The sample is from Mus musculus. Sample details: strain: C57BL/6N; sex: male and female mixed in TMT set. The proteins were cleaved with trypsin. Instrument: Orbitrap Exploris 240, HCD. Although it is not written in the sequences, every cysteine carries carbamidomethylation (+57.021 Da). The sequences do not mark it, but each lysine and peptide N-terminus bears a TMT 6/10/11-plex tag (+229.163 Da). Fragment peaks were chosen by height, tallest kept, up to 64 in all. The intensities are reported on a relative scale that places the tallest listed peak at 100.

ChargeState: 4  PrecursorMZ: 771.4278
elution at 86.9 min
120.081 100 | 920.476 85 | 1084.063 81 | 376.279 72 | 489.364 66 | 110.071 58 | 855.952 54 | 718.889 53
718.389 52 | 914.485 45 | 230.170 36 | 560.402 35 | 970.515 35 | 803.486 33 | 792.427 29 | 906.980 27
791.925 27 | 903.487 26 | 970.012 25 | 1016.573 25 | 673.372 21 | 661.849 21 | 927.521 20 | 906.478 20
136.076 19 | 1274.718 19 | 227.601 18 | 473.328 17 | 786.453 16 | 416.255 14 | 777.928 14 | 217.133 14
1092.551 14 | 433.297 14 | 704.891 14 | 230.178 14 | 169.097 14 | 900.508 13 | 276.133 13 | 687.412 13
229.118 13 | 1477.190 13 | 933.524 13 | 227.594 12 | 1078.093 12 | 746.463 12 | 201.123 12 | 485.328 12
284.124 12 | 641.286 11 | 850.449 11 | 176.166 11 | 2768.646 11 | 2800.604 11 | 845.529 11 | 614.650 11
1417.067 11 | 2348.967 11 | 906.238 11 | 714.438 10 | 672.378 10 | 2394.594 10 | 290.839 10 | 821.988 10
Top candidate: WFSQGSRPFIFQEVIDLGGEAIK (high)
Mods: only the fixed ones; Share of listed intensity explained: 57%; Cleavages seen: 13 of 22; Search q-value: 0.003; Stretches of unproven order: F2-F9, I15-D16, G19-E20
Marked peaks:
ion	m/z
F immonium	120.081
b13^2	920.476
b16^2	1084.063
y1	376.279
y2	489.364
b12^2	855.952
b10^2 13C	718.889
b10^2	718.389
whole tag	230.170
y3	560.402
b14^2 13C	970.515
y6	803.486
b11^2 13C	792.427
b11^2	791.925
b14^2	970.012
b9^2	661.849
y6-NH3	786.453
b1	416.255
internal FQ	276.133
internal EV	229.118
y5	746.463
internal EV-CO	201.123